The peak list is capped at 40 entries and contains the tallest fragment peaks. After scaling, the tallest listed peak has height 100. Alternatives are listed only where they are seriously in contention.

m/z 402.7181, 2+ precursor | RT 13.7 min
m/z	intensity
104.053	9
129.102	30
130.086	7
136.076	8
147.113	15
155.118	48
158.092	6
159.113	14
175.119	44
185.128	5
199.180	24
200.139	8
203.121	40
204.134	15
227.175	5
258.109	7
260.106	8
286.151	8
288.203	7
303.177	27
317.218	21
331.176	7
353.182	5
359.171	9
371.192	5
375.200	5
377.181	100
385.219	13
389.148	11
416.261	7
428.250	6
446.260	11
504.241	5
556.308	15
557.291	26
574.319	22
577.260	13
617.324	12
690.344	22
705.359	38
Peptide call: VMQELGK
Reliability: 0.99
Close rivals: none
Chemical formula: C34H61N9O11S; Theoretical neutral mass: 803.4211 Da; Explained intensity: 43%; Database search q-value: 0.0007; From protein: Ferry endosomal RAB5 effector complex subunit 3 (FERRY3, Q9NQ89); Residues: 177-183; Precursor neutral mass: 803.422 Da
Fragment ions: y1 = 147.113, y2 = 204.134, y3 = 317.218, y4 = 446.260, y5 = 574.319, y6 = 705.359, y6^2+ = 353.182, b3 = 359.171, y1-18 = 129.102, y1-17 = 130.086, y4-18 = 428.250, y5-18 = 556.308, y5-17 = 557.291, a2 = 203.121, a3 = 331.176, QEL internal = 371.192, MQE internal = 389.148, Imm-M = 104.053

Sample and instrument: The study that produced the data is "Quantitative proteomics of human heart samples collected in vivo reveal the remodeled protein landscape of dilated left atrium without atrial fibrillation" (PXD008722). In terms of species, the sample is from Homo sapiens. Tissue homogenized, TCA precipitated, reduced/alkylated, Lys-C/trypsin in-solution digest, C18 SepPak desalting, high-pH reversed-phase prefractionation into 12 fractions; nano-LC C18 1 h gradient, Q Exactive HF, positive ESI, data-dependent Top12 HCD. The sample: material: right atrium biopsy; clinical group: mitral valve regurgitation; fraction: 1. Proteins were digested with trypsin. Spectra were acquired by HCD fragmentation.